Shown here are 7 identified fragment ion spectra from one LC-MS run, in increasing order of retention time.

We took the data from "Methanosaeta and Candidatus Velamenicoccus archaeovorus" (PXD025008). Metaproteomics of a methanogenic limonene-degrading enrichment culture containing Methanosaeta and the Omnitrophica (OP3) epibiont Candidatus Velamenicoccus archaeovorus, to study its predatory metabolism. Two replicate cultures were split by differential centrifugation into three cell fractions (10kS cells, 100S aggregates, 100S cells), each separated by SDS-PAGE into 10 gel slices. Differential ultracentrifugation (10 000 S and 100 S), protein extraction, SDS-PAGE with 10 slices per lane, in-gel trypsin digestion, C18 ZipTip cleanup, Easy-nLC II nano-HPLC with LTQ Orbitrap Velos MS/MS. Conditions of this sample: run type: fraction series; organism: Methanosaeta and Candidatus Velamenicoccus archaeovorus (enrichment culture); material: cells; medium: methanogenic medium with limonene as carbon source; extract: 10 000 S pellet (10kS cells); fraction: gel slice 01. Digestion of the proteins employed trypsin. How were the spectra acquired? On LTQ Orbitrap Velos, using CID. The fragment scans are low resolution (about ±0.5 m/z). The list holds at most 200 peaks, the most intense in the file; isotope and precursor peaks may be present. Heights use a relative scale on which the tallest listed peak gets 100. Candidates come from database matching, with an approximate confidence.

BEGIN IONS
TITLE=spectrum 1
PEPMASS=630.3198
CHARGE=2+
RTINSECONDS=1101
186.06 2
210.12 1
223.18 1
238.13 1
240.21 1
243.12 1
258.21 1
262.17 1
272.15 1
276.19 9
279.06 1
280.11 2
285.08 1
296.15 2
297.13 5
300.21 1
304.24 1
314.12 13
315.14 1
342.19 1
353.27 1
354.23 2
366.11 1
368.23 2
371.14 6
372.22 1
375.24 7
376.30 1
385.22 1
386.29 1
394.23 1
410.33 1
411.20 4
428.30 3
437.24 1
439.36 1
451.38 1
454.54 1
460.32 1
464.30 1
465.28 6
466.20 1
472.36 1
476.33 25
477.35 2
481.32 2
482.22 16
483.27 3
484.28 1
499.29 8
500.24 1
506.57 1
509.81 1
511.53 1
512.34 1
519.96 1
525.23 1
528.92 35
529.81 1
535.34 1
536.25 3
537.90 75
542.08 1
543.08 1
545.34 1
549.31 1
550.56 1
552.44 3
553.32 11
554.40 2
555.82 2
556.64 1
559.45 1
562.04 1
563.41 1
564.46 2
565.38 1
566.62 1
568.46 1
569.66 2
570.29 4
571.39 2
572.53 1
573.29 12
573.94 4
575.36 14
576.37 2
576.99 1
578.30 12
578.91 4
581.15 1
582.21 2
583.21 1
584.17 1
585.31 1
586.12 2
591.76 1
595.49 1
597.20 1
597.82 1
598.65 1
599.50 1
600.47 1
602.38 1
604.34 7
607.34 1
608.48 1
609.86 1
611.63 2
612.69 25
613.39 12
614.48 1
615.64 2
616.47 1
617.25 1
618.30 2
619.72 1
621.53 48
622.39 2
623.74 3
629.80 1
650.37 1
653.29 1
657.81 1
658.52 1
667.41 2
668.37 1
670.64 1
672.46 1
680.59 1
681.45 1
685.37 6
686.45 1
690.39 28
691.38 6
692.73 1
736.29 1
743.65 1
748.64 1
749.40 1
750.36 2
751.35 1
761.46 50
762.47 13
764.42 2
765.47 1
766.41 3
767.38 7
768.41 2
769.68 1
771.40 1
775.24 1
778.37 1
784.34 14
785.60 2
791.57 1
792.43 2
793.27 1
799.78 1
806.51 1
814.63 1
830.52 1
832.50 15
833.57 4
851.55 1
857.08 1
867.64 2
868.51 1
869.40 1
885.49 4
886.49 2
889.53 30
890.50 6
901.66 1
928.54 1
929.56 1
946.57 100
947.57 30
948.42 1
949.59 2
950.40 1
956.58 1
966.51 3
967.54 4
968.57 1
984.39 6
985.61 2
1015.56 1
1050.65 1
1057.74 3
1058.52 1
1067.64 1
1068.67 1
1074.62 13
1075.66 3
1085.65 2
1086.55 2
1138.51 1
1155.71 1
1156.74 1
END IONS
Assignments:
276.19  y(2) +TR
375.24  y(3) +V
476.33  y(4) +T
575.36  y(5) +V
690.39  y(6) +D
761.46  y(7) +A
832.50  y(8) +A
889.53  y(9) +G
946.57  y(10) +G
1074.62  y(11) +Q
537.90  y(11)++
573.29  y(12)++ +A
314.12  b(3) +NAQ
371.14  b(4) +G
428.30  b(5) +G
499.29  b(6) +A
570.29  b(7) +A
685.37  b(8) +D
784.34  b(9) +V
885.49  b(10) +T
984.39  b(11) +V
1085.65  b(12) +T
528.92  y(11)-H2O++
297.13  b(3)-NH3
354.23  b(4)-NH3
411.20  b(5)-NH3
481.32  b(6)-H2O
482.22  b(6)-NH3
552.44  b(7)-H2O
553.32  b(7)-NH3
766.41  b(9)-H2O
767.38  b(9)-NH3
966.51  b(11)-H2O
967.54  b(11)-NH3
621.53  precursor-H2O++
372.22  b(4) isotope
376.30  y(3) isotope
477.35  y(4) isotope
483.27  b(6)-NH3 isotope
500.24  b(6) isotope
554.40  b(7)-NH3 isotope
571.39  b(7) isotope
576.37  y(5) isotope
686.45  b(8) isotope
691.38  y(6) isotope
762.47  y(7) isotope
768.41  b(9)-NH3 isotope
833.57  y(8) isotope
886.49  b(10) isotope
890.50  y(9) isotope
947.57  y(10) isotope
968.57  b(11)-NH3 isotope
1075.66  y(11) isotope
1086.55  b(12) isotope
Proposed sequence: NAQGGAADVTVTR 99%

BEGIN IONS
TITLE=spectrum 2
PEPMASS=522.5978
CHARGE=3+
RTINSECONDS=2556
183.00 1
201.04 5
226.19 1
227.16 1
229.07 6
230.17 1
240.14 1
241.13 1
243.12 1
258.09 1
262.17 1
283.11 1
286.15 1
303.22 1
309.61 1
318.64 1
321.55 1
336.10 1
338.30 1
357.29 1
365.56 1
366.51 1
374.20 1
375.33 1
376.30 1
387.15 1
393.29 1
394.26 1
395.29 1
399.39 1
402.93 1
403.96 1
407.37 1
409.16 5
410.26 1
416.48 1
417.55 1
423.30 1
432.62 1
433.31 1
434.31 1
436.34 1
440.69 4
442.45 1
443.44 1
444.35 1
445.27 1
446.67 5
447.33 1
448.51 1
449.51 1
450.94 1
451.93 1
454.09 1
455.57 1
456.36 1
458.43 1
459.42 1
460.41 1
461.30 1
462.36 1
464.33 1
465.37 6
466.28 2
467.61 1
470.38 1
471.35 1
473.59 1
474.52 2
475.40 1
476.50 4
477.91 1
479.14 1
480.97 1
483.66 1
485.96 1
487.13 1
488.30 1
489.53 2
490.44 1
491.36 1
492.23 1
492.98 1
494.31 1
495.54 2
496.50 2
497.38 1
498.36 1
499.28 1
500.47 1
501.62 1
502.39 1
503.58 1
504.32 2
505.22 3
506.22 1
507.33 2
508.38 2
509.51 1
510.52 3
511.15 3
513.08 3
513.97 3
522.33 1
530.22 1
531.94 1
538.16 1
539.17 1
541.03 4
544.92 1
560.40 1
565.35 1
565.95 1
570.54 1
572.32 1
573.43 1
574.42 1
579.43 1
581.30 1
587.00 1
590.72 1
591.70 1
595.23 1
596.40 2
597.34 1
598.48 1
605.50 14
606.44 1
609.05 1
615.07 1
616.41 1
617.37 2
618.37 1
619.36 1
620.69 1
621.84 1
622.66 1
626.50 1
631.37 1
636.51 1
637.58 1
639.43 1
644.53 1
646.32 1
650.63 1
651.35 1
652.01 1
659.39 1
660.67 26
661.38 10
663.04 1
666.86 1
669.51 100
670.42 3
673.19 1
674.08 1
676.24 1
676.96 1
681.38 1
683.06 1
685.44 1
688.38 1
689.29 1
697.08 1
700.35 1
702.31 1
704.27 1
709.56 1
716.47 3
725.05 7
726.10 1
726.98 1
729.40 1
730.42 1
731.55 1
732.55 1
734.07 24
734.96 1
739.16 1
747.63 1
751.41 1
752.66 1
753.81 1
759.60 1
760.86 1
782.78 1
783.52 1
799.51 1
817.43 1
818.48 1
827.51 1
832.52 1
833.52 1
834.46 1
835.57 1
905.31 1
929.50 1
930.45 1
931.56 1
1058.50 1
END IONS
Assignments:
409.16  y(3) +FSR
476.50  y(8)++
541.03  y(9)++ +E
605.50  y(10)++ +E
669.51  y(11)++ +Q
446.67  y(11)+++
734.07  y(12)++ +E
229.07  b(2) +VE
596.40  y(10)-H2O++
725.05  y(12)-H2O++
201.04  a(2)
660.67  y(11)-H2O++ or y(11)-NH3++
410.26  y(3) isotope
Proposed sequence: VEQEESLDKVFSR 99%

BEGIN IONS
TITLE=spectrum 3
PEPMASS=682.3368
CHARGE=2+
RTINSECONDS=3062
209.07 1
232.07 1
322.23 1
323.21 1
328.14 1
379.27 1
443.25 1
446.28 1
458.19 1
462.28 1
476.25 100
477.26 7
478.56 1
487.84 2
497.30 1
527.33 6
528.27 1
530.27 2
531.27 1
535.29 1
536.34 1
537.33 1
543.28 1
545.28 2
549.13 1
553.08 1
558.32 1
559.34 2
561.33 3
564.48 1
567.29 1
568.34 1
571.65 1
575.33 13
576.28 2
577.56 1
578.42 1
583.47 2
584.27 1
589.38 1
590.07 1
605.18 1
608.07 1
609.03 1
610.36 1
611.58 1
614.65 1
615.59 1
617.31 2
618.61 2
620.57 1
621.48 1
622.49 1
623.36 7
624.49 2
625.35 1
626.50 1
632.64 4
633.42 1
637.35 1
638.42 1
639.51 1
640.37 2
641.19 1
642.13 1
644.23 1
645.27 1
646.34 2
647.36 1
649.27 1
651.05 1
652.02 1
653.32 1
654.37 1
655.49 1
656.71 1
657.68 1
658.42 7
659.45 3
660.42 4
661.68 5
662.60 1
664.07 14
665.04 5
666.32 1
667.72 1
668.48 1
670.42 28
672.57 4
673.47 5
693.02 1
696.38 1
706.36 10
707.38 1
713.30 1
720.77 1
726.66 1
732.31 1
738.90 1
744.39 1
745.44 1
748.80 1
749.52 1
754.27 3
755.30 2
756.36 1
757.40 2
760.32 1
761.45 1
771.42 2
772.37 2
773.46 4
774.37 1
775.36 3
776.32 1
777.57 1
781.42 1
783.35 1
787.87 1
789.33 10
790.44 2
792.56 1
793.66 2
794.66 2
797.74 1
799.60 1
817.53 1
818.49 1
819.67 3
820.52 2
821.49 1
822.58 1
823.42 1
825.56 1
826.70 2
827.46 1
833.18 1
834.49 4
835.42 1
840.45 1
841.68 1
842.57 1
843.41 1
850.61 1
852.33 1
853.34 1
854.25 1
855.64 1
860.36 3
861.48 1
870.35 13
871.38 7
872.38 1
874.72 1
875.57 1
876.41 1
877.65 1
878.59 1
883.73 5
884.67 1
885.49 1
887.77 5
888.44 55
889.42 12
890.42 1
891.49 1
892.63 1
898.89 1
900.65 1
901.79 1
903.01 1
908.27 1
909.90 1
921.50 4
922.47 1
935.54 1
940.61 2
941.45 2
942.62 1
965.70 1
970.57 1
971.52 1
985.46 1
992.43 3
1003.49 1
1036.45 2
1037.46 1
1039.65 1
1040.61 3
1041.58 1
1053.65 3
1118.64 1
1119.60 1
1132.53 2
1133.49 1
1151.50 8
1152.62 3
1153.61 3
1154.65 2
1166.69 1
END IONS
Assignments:
476.25  y(4)
575.33  y(5) +V
706.36  y(6) +M
834.49  y(7) +Q
921.50  y(8) +S
1036.45  y(9) +D
1151.50  y(10) +D
658.42  b(6)
789.33  b(7) +M
888.44  b(8) +V
640.37  b(6)-H2O
771.42  b(7)-H2O
870.35  b(8)-H2O
673.47  precursor-H2O++
477.26  y(4) isotope
576.28  y(5) isotope
641.19  b(6)-H2O isotope
659.45  b(6) isotope
707.38  y(6) isotope
790.44  b(7) isotope
835.42  y(7) isotope
889.42  b(8) isotope
922.47  y(8) isotope
1037.46  y(9) isotope
1152.62  y(10) isotope
Proposed sequence: VLDDSQMVPFGR 99%

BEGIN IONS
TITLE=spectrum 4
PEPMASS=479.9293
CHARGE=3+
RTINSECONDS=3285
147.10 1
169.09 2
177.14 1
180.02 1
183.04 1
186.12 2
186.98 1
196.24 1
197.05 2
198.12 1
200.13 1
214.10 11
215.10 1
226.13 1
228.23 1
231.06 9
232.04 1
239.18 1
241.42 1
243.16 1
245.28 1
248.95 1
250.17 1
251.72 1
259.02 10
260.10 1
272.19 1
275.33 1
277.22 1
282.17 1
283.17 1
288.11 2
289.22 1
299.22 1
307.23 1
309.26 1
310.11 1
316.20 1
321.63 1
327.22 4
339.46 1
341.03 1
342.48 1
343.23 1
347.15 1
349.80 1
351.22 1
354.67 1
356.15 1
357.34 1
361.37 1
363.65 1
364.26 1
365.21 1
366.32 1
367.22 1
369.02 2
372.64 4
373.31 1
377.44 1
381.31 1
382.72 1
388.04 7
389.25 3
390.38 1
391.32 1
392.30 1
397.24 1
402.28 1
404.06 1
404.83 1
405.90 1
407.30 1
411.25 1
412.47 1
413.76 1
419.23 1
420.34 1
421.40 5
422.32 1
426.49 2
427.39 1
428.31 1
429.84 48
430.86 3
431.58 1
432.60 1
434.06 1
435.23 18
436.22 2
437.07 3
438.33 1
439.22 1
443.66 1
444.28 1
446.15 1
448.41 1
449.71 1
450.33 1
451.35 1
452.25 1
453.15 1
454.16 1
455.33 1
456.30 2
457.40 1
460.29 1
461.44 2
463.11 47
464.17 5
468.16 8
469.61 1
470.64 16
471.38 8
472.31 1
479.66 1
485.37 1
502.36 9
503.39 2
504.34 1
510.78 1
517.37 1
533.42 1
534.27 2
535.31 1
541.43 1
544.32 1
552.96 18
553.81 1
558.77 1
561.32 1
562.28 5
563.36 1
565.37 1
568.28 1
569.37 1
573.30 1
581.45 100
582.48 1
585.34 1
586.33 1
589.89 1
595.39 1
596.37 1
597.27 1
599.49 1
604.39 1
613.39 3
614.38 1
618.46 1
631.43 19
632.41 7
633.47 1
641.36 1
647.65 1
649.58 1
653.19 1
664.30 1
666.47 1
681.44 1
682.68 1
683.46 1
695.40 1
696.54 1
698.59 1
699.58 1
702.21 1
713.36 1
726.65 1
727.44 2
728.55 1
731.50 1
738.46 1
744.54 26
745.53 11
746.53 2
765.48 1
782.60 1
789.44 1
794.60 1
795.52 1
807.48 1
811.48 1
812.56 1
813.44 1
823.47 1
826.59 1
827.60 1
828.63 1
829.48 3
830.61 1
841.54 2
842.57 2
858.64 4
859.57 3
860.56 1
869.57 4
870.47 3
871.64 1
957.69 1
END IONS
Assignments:
502.36  y(4)
631.43  y(5) +E
744.54  y(6) +L
372.64  y(6)++
858.64  y(7) +N
429.84  y(7)++
552.96  y(9)++ +FV
581.45  y(10)++ +G
613.39  y(5)-H2O
259.02  b(2)-H2O
463.11  b(4)-H2O
562.28  b(5)-H2O
470.64  y(8)-H2O++ or y(8)-NH3++
464.17  b(4)-H2O isotope
503.39  y(4) isotope
563.36  b(5)-H2O isotope
614.38  y(5)-H2O isotope
632.41  y(5) isotope
745.53  y(6) isotope
859.57  y(7) isotope
Proposed sequence: EFGFVNLELNKK 99%

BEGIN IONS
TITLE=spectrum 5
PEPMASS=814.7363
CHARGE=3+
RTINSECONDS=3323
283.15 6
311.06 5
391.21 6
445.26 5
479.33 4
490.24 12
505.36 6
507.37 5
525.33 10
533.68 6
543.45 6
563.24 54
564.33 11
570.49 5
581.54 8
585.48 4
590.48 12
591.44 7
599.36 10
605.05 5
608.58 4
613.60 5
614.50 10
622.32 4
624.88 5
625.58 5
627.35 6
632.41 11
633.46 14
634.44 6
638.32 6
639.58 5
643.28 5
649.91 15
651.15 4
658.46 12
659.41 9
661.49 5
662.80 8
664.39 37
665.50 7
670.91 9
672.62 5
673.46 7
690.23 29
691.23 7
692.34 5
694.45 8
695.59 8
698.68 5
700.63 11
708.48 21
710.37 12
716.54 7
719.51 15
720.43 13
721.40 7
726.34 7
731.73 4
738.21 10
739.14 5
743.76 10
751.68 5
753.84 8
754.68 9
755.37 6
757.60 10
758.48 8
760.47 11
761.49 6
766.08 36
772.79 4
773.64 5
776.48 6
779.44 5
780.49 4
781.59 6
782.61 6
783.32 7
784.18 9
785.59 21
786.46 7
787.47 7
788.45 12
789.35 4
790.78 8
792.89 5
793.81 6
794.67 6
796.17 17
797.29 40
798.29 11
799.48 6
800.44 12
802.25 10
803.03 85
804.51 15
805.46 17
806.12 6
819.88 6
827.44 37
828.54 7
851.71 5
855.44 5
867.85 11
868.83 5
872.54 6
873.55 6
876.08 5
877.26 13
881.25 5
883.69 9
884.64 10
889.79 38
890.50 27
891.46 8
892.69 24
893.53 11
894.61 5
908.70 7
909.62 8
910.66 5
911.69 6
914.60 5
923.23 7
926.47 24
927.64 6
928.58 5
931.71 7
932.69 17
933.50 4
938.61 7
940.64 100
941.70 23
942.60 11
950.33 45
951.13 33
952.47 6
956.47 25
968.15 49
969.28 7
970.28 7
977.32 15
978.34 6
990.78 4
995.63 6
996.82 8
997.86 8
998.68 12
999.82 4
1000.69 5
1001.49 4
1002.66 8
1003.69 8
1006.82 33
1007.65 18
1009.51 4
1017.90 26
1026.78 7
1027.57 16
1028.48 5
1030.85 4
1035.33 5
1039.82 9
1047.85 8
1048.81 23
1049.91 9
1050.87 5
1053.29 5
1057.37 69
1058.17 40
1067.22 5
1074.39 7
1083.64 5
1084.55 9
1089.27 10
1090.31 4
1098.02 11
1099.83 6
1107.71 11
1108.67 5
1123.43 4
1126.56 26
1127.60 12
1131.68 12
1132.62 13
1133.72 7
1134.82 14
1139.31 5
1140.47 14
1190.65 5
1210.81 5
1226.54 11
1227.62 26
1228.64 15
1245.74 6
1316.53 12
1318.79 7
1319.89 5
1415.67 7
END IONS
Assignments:
563.24  y(4)
664.39  y(5) +T
827.44  y(6) +Y
956.47  y(7) +E
1027.57  y(8) +A
1126.56  y(9) +V
877.26  y(15)++
977.32  y(17)++ +AE
391.21  b(3) +YNL
490.24  b(4) +V
1415.67  b(13)
708.48  b(13)++
889.79  b(16)++ +AEY
940.64  b(17)++ +T
1134.82  b(20)++ +PQY
1009.51  y(8)-H2O
968.15  y(17)-H2O++
564.33  y(4) isotope
665.50  y(5) isotope
828.54  y(6) isotope
1028.48  y(8) isotope
1127.60  y(9) isotope
Proposed sequence: YNLVAENPQSTVVAEYTPQYR 99%

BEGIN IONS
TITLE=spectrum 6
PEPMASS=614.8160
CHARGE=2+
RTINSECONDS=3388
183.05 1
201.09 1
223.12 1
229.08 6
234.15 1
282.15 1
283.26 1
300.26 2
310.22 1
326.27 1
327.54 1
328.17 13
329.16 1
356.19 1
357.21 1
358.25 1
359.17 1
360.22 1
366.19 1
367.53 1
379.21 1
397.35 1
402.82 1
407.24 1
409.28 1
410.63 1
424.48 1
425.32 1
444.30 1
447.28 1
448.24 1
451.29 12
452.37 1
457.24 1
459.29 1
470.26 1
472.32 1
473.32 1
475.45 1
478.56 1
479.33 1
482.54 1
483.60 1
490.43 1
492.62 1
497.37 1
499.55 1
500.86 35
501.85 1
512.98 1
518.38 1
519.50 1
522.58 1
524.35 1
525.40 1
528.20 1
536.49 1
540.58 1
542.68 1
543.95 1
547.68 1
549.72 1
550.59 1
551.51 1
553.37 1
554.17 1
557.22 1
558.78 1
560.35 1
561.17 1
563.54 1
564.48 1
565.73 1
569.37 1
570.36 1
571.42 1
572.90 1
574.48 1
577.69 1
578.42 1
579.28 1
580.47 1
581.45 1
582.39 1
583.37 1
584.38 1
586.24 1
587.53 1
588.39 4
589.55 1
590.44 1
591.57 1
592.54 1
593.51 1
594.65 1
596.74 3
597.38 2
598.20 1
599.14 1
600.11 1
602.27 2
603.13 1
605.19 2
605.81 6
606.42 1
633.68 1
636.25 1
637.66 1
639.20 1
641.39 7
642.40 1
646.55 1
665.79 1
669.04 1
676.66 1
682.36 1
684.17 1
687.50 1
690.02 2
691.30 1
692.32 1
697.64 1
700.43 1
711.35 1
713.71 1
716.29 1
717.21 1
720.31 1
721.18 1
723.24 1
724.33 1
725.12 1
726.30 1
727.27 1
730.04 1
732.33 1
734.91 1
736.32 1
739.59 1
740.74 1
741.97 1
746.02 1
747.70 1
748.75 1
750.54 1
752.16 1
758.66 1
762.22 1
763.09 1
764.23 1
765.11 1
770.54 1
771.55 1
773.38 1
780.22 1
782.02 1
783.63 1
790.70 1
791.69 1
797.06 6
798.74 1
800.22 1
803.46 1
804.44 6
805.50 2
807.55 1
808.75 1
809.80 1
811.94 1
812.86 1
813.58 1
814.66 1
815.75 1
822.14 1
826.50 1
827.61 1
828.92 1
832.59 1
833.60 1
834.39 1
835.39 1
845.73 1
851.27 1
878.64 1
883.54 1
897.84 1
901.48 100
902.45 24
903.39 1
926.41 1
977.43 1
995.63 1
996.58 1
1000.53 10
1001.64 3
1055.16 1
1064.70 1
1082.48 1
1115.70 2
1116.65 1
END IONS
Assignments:
641.39  y(5)
901.48  y(7) +PY
451.29  y(7)++
1000.53  y(8) +V
500.86  y(8)++
1115.70  y(9) +D
229.08  b(2) +ID
328.17  b(3) +V
588.39  b(5) +PY
300.26  a(3)
605.81  precursor-H2O++
589.55  b(5) isotope
642.40  y(5) isotope
902.45  y(7) isotope
1001.64  y(8) isotope
1116.65  y(9) isotope
Proposed sequence: IDVPYPFYSK 99%

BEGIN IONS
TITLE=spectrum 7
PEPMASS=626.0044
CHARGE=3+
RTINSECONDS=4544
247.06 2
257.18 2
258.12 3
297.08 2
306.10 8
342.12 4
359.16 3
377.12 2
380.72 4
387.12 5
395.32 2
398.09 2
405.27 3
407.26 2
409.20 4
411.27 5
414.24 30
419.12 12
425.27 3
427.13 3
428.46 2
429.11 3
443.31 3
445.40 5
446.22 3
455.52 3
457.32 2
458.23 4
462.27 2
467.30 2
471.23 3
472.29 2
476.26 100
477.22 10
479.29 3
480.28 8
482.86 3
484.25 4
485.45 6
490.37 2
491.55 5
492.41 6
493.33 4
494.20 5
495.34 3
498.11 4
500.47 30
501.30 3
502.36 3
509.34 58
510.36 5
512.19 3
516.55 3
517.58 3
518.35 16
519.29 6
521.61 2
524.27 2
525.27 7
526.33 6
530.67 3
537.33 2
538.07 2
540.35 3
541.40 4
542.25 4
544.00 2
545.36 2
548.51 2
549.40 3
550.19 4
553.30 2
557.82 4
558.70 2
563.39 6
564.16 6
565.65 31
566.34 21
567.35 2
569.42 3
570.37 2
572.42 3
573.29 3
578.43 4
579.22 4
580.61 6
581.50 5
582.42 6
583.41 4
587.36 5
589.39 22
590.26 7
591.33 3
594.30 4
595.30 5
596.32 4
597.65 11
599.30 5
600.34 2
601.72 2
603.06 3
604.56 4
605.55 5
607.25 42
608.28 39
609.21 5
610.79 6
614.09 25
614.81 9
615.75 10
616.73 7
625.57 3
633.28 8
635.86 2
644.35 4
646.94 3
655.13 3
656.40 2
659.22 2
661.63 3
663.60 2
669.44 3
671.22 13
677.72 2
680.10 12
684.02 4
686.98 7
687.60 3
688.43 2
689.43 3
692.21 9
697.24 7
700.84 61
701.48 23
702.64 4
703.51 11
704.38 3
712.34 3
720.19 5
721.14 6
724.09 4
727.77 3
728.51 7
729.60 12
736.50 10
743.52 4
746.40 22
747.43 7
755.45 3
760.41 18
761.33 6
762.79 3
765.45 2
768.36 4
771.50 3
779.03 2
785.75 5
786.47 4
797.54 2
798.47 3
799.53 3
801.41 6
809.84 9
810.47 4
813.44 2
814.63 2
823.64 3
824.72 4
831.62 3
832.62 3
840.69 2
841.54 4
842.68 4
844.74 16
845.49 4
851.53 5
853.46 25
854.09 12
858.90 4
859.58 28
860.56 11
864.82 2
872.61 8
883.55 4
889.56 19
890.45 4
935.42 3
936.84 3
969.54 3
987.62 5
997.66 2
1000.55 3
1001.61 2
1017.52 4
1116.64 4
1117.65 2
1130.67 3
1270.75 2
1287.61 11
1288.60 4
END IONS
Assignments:
306.10  y(2) +MR
419.12  y(3) +L
476.26  y(4) +G
589.39  y(5) +I
703.51  y(6) +N
760.41  y(7) +G
889.56  y(8) +E
1017.52  y(9) +Q
509.34  y(9)++
1130.67  y(10) +I
565.65  y(10)++
680.10  y(12)++ +DL
736.50  y(13)++ +L
809.84  y(14)++ +F
853.46  y(15)++ +S
258.12  b(3) +GLS
405.27  b(4) +F
518.35  b(5) +L
633.28  b(6) +D
746.40  b(7) +L
859.58  b(8) +I
987.62  b(9) +Q
1116.64  b(10) +E
1287.61  b(12) +GN
700.84  b(13)++ +I
729.60  b(14)++ +G
477.22  y(4) isotope
519.29  b(5) isotope
590.26  y(5) isotope
704.38  y(6) isotope
747.43  b(7) isotope
761.33  y(7) isotope
860.56  b(8) isotope
890.45  y(8) isotope
1117.65  b(10) isotope
1288.60  b(12) isotope
Proposed sequence: GLSFLDLIQEGNIGLMR 99%